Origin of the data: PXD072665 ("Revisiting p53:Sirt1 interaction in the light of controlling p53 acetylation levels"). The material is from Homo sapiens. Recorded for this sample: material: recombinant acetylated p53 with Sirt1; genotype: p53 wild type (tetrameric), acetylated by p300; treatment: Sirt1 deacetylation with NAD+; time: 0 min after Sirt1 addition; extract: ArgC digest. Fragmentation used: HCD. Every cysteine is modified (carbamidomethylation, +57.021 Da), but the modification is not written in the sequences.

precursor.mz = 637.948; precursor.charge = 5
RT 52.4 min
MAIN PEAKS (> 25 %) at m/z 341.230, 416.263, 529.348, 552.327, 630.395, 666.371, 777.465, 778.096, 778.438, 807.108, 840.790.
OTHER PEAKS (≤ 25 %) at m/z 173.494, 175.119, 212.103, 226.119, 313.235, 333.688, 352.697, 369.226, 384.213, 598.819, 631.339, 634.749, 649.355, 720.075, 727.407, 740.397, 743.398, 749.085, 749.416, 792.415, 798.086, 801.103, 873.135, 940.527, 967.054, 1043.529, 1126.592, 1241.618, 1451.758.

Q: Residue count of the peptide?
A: Residue count: 28.

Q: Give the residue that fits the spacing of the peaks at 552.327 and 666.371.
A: Difference 114.044, in line with asparagine (N) (residue mass 114.043).

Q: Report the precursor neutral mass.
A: From (m/z − 1.00728) × 5 we get 3184.704 Da.

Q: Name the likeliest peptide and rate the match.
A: RALPNNTSSSPQPKKKPLDGEYFTLQIR (near certain, 99%)

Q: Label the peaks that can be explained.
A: {"y(1)": 175.119, "int PN": 212.103, "int PQ": 226.119, "a(3)": 313.235, "b(6) 2+": 333.688, "b(3)": 341.230, "b(7) 2+": 384.213, "y(3)": 416.263, "y(4)": 529.348, "b(5)": 552.327, "y(5)": 630.395, "b(6)": 666.371, "y(18) 3+": 720.075, "y(19) 3+": 749.085, "y(19) 3+ isotope": 749.416, "y(6)": 777.465, "y(20) 3+": 778.096, "y(20) 3+ isotope": 778.438, "y(21) 3+": 807.108, "y(22) 3+": 840.790, "y(7)": 940.527, "y(16) 2+": 967.054, "y(9)": 1126.592, "y(10)": 1241.618, "y(12)": 1451.758}